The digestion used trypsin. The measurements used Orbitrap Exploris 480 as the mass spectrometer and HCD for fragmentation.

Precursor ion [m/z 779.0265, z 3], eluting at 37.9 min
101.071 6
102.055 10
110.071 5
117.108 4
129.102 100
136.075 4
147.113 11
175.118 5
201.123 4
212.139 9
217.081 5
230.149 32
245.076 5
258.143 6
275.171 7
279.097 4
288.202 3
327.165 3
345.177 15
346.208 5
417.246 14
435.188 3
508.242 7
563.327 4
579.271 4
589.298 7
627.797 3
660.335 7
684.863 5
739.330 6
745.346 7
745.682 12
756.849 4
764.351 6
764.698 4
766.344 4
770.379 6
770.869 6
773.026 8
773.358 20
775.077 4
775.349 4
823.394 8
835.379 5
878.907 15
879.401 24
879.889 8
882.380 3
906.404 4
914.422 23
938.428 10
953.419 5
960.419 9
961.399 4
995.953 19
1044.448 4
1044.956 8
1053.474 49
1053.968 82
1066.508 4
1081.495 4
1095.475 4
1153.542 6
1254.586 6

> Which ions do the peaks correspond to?
147.113: y1+, 275.171: y2+, 346.208: y3+, 417.246: y4+, 589.298: y6+, 660.335: y7+, 823.394: y8+, 938.428: y9+, 1066.508: y10+, 1153.542: y11+, 1254.586: y12+, 627.797: y12++, 835.379: y16++, 878.907: y17++, 914.422: y18++, 995.953: y19++, 1053.474: y20++, 745.346: y21+++, 230.149: b2+, 345.177: b3+, 508.242: b4+, 579.271: b5+, 882.380: b8+, 953.419: b9+, 1081.495: b10+, 756.849: b14++, 129.102: y1-H2O+, 258.143: y2-NH3+, 1044.448: y20-H2O++, 1044.956: y20-NH3++, 212.139: b2-H2O+, 327.165: b3-H2O+, 773.026: precursor-H2O+++, 773.358: precursor-NH3+++, 217.081: int. DT, 279.097: int. DY, 101.071: immonium Q, 136.075: immonium Y, 745.682: y21+++ iso1, 1053.968: y20++ iso1

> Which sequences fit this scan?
{"TKDYASDTAQTSKDYAGDAAQK": "near certain"}